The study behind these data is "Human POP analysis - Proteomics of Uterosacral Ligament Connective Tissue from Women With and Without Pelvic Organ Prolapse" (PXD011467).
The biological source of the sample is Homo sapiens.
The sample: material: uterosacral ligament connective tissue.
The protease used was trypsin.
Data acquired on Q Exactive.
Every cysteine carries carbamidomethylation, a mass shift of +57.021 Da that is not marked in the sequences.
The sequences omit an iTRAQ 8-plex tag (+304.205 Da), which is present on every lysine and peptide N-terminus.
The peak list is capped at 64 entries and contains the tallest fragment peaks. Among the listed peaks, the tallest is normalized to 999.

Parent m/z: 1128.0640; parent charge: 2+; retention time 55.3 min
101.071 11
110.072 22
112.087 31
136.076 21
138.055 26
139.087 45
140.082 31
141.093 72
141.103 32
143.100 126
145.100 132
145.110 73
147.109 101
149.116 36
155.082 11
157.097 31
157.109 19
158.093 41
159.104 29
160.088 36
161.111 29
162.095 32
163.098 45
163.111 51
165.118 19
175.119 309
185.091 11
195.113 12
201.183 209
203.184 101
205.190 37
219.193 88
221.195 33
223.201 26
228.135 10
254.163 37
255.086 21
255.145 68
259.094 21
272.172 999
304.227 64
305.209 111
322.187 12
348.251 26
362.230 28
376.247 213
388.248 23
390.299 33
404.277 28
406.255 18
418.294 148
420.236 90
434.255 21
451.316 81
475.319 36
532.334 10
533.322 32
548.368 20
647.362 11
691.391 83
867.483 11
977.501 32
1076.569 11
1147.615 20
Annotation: y1 175.119, y2 272.172, b1 418.294, b2 475.319, b4 691.391, b8 1076.569, b9 1147.615, y1-H2O 157.109, y1-NH3 158.093, y2-H2O 254.163, y2-NH3 255.145, a1 390.299, a3 548.368, internal QV 228.135, immonium Q 101.071, immonium R-NH3 112.087, intact tag 305.209
Top hit: IGTDGTQVAMVQFTDDPR
Match confidence: probable, 90%
Runners-up: none
Molecular formula: C89[13C]7H155N26[15N]O33S
Precursor mass error: -3.2 ppm
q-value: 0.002
Species: Homo sapiens